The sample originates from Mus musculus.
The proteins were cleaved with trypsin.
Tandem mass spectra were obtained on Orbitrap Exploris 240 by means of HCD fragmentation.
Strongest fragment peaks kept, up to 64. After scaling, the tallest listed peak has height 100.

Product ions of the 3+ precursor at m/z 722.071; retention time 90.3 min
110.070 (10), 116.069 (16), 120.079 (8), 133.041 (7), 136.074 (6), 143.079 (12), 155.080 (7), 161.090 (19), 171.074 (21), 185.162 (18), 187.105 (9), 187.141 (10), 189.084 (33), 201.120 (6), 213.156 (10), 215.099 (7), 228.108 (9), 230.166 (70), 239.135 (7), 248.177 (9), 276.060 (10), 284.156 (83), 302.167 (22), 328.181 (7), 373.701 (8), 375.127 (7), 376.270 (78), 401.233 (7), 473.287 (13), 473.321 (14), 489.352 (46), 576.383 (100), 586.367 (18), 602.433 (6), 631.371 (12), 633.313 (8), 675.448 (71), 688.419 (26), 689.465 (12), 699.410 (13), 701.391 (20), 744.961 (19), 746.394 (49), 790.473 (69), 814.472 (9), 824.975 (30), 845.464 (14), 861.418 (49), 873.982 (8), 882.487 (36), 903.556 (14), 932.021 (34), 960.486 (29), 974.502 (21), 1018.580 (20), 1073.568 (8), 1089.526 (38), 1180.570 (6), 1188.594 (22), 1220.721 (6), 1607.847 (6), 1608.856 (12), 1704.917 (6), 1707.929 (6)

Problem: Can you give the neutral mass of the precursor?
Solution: By the relation M = (m/z − 1.00728) × 3, M is 2163.191 Da.

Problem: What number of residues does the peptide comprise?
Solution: Residue count: 15.

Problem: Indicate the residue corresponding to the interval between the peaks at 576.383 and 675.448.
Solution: Subtraction gives 99.065, which matches the residue mass of valine (V) (99.068).

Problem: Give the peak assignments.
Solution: 376.270 -> y1 +K[TMT6plex], 489.352 -> y2 +I, 576.383 -> y3 +S, 675.448 -> y4 +V, 790.473 -> y5 +D, 903.556 -> y6 +L, 1018.580 -> y7 +D, 688.419 -> y8^2 +K[TMT6plex], 744.961 -> y9^2 +L, 824.975 -> y10^2 +C[Carbamidomethyl], 882.487 -> y11^2 +D, 932.021 -> y12^2 +V, 189.084 -> b2 +ST, 302.167 -> b3 +I, 401.233 -> b4 +V, 873.982 -> y11-NH3^2, 171.074 -> b2-H2O, 284.156 -> b3-H2O, 161.090 -> a2, 185.162 -> IV-CO internal, 187.105 -> VS internal, 201.120 -> SI internal, 213.156 -> IV internal, 215.099 -> VD internal, 276.060 -> DC[Carbamidomethyl] internal, 328.181 -> IVD internal, 375.127 -> VDC[Carbamidomethyl] internal, 473.287 -> K[TMT6plex]D internal, 586.367 -> LK[TMT6plex]D internal, 631.371 -> C[Carbamidomethyl]LK[TMT6plex] internal, 701.391 -> K[TMT6plex]DLD internal, 746.394 -> DC[Carbamidomethyl]LK[TMT6plex] internal, 133.041 -> Imm-C(cam), 230.166 -> whole tag

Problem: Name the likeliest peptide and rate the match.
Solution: STIVDC[Carbamidomethyl]LK[TMT6plex]DLDVSIK[TMT6plex], very strong

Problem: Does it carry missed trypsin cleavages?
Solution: Yes; the enzyme missed 1, after K8.

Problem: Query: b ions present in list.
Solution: b2, b3 and b4.

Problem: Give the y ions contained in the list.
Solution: y1, y2, y3, y4, y5, y6, y7, y8, y9, y10, y11 and y12.

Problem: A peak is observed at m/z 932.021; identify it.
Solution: What appears at m/z 932.021 is y12^2, namely the last 12 residues (VDCLKDLDVSIK), charge 2+.